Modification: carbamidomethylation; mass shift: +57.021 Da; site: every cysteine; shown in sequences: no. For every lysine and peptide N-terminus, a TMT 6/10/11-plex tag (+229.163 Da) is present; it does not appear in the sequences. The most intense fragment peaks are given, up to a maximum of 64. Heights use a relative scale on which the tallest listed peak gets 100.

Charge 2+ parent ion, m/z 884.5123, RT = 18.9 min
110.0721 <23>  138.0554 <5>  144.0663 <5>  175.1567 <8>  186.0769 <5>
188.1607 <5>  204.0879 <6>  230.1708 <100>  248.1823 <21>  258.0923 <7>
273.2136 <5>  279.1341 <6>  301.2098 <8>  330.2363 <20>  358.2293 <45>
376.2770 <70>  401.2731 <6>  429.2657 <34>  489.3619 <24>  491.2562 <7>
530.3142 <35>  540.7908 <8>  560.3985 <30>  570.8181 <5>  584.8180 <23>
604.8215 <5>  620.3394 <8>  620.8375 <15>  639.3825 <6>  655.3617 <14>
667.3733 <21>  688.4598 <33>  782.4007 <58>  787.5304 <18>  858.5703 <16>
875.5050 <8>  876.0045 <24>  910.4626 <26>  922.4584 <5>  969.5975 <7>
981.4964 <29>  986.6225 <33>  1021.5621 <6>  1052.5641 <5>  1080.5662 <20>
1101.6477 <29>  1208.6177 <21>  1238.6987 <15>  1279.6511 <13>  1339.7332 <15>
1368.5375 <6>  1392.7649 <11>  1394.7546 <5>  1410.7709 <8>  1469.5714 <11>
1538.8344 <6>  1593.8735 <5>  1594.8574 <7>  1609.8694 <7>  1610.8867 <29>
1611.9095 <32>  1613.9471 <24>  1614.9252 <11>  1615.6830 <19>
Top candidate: QATHDQAVQALK
Match confidence: almost certain, 99%
Modifications: only the fixed ones | Elemental formula: C71[13C]8H132N20[15N]2O23 | Calculated mass: 1767.0045 Da | Precursor error: +3.1 ppm | Matched intensity: 72% | Cleavages seen: 11 of 11 | Protein: Beta-2-syntrophin (SNTB2, Q13425) | Protein positions: 173-184 | Organism: Homo sapiens | Neutral mass: 1767.010 Da
Interpreted peaks: 376.2770 is y1; 489.3619 is y2; 560.3985 is y3; 688.4598 is y4; 787.5304 is y5; 858.5703 is y6; 986.6225 is y7; 1101.6477 is y8; 1238.6987 is y9; 1339.7332 is y10; 1410.7709 is y11; 358.2293 is b1; 429.2657 is b2; 530.3142 is b3; 667.3733 is b4; 782.4007 is b5; 910.4626 is b6; 981.4964 is b7; 491.2562 is b7^2; 1080.5662 is b8; 540.7908 is b8^2; 1208.6177 is b9; 604.8215 is b9^2; 1279.6511 is b10; 1392.7649 is b11; 969.5975 is y7-NH3; 330.2363 is a1; 401.2731 is a2; 639.3825 is a4; 1052.5641 is a8; 875.5050 is prec-H2O^2; 876.0045 is prec-NH3^2; 110.0721 is imm H; 230.1708 is intact tag

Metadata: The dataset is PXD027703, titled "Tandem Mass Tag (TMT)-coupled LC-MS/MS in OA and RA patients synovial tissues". Species of origin: Homo sapiens. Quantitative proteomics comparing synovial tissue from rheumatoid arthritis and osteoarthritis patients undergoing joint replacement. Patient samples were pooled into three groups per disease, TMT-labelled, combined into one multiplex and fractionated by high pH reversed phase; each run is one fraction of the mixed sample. Sample details: run type: fraction series; material: synovial tissue; mixed groups: rheumatoid arthritis pools and osteoarthritis pools; extract: high pH reversed-phase peptide fraction. Protease: trypsin. Fragmentation: HCD; instrument: Q Exactive.